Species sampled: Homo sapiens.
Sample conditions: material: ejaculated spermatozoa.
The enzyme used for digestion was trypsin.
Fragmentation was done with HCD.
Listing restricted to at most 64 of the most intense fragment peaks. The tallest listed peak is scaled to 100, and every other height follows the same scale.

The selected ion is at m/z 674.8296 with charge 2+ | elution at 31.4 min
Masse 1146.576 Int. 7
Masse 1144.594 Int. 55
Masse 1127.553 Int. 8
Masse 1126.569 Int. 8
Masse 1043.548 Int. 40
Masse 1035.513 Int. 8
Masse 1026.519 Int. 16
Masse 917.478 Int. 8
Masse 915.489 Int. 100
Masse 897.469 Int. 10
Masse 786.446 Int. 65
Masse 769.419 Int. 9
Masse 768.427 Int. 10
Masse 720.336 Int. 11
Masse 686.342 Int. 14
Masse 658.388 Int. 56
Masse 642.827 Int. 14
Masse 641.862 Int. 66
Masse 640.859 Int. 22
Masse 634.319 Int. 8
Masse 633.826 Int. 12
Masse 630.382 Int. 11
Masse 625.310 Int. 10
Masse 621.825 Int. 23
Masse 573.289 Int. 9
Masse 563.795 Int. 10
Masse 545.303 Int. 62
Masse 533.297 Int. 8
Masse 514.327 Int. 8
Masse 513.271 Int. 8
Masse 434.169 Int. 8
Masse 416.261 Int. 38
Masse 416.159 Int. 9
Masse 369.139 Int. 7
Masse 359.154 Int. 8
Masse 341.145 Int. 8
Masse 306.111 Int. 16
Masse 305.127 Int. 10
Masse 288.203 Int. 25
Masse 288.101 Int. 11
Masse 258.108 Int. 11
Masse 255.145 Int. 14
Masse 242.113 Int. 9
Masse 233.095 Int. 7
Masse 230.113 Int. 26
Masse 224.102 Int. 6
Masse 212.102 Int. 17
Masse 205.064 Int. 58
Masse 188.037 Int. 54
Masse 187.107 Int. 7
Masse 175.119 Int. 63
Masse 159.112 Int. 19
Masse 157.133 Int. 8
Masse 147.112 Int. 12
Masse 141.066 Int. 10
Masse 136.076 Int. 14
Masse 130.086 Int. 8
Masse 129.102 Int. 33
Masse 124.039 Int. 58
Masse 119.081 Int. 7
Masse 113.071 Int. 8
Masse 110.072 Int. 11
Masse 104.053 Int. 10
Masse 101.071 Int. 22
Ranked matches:
1. GM[Oxidation]TQEQLEQIR (prob. 0.99)
Chemical formula: C54H93N17O21S
Calculated mass: 1347.6453 Da
Error: -0.5 ppm
Organism: Homo sapiens
Assigned peaks: 915.49 y7, 786.45 y6, 175.12 y1, 545.30 y4, 205.06 b2, 658.39 y5, 1144.59 y9, 1043.55 y8, 416.26 y3, 230.11 int(TQ), 288.20 y2, 101.07 Q immonium, 212.10 int(TQ-H2O), 306.11 b3, 1026.52 y8-NH3, 642.83 precursor-CH4SO++, 288.10 b3-H2O, 258.11 int(QE), 563.80 y9-H2O++, 897.47 y7-H2O, 141.07 b2-CH4SO, 104.05 M immonium, 769.42 y6-NH3, 242.11 b3-CH4SO, 416.16 b4-H2O, 513.27 y8-H2O++, 341.15 int(TQE-H2O), 359.15 int(TQE), 434.17 b4